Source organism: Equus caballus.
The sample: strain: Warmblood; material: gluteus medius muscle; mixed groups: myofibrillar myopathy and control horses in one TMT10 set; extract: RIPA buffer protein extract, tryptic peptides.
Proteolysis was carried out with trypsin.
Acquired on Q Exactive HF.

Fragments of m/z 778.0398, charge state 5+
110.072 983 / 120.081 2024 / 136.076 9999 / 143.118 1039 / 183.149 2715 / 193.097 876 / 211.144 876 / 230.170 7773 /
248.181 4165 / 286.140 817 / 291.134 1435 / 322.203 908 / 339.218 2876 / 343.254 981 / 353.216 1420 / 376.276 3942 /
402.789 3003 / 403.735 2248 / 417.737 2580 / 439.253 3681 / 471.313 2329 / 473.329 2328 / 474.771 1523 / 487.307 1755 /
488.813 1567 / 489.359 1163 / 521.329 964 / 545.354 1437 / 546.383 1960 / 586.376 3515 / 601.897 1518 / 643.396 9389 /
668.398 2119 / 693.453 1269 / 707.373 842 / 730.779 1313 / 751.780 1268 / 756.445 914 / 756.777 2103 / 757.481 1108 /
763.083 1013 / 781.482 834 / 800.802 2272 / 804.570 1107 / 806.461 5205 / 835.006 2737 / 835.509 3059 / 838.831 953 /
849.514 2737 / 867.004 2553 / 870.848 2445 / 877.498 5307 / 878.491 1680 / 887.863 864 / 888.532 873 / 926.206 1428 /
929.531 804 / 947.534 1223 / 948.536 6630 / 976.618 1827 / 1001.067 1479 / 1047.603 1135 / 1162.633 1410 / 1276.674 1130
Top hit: [TMT6plex]-SLGVGYAAVDNPIFYK[TMT6plex]PNTAM[Oxidation]LLGDAK[TMT6plex]K[TMT6plex]
Assignment confidence: almost certain, 99%
Modified residues: a TMT 6/10/11-plex tag on the N-terminus, a TMT 6/10/11-plex tag on K16, oxidation on M21, a TMT 6/10/11-plex tag on K27 and a TMT 6/10/11-plex tag on K28; Molecular formula: C167[13C]16H293N37[15N]4O48S; Precursor mass error: -6.7 ppm; Intensity explained: 67%; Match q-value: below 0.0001; Neutral mass: 3885.163 Da
Interpreted peaks: 120.081 imm F | 136.076 imm Y | 183.149 internal PI-CO | 211.144 internal PI | 230.170 whole tag | 286.140 internal AVD | 376.276 y1 | 402.789 y3++ | 487.307 b3 | 488.813 y5++ | 521.329 internal YK[TMT6plex] | 545.354 y6++ | 586.376 b4 | 601.897 y7++ | 643.396 b5 | 668.398 internal FYK[TMT6plex] | 751.780 y14+++ | 781.482 internal IFYK[TMT6plex] | 800.802 y15+++ | 804.570 y3 | 806.461 b6 | 835.006 y12-CH4SO++ | 835.509 y12-CH4SO++ 13C | 849.514 a7 | 867.004 y12++ | 870.848 y17+++ | 877.498 b7 | 878.491 b7 13C | 948.536 b8 | 976.618 y5 | 1047.603 b9 | 1162.633 b10 | 1276.674 b11